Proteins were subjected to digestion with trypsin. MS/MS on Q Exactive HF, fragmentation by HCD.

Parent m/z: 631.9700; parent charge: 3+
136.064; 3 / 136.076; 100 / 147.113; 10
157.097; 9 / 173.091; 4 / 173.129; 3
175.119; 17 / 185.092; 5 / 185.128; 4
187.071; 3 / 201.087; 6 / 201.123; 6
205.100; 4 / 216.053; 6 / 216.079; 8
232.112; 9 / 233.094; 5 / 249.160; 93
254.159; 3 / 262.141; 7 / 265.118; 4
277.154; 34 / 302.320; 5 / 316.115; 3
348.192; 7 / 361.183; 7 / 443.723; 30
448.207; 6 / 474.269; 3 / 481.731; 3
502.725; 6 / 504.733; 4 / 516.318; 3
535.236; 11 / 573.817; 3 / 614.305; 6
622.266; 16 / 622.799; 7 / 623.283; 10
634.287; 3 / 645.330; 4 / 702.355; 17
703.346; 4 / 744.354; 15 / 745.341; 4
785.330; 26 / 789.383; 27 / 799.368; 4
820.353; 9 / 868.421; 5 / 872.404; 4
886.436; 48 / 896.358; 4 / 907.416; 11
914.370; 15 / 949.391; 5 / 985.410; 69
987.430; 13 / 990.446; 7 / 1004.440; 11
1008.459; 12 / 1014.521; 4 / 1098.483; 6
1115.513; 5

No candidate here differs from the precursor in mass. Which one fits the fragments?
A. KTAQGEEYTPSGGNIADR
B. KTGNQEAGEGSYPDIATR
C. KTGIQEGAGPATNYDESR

A: KTAQGEEYTPSGGNIADR. Per candidate, the matched b and y ions number 12 for A, 1 for B and 1 for C.

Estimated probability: 0.99
What each peak is: 136.076 -> imm(Y), 175.119 -> y1, 316.115 -> internal GEE, 361.183 -> y3, 443.723 -> y9^2, 474.269 -> y4, 504.733 -> b9^2, 645.330 -> y6, 702.355 -> y7, 744.354 -> b7, 789.383 -> y8, 868.421 -> y9-18, 886.436 -> y9, 907.416 -> b8, 990.446 -> b9-18, 1008.459 -> b9
Likely interfering peptide: YLAEYSSGEDK [z=2] - 147.113 -> y1, 262.141 -> y2, 277.154 -> b2, 348.192 -> b3, 448.207 -> y4, 535.236 -> y5, 622.266 -> y6, 785.330 -> y7, 914.370 -> y8, 985.410 -> y9